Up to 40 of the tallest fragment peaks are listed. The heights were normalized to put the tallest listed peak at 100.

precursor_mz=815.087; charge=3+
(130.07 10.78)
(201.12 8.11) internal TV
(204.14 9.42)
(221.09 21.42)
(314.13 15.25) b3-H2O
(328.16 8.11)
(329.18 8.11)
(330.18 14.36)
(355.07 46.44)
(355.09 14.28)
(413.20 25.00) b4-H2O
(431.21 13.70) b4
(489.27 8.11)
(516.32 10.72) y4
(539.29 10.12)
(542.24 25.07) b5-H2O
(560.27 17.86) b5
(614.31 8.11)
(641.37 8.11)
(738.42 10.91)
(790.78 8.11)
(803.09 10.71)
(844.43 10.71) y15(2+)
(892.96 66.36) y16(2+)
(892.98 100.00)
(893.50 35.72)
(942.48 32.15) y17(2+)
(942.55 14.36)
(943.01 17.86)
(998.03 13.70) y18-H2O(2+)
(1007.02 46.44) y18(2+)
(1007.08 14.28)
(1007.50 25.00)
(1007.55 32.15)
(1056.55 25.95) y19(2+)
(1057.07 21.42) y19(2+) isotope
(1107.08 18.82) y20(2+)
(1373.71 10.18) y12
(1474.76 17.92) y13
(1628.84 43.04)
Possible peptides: {"ETTVEVPNVTWSDIGGLENVKR": 0.90}
Modifications: none
Theoretical neutral mass: 2442.2391 Da
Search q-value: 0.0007
Precursor neutral mass: 2442.239 Da

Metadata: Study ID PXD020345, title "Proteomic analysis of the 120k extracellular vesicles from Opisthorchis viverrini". The sample was taken from Opisthorchis viverrini. Vesicles from adult fluke culture medium purified by ultracentrifugation and an iodixanol gradient; trypsin shaving, sonication cargo release, Triton/SDS membrane solubilisation; in-gel digestion (5 slices); Eksigent nanoLC C18, TripleTOF 6600, positive mode, information-dependent acquisition. Sample details: material: 120k extracellular vesicles from adult worm excretory/secretory products; medium: RPMI 1640 with 1% glucose; extract: intravesicular cargo proteins (sonication release); fraction: gel slice 2. The enzyme used for digestion was trypsin. The experiment used TripleTOF 6600 as its mass spectrometer.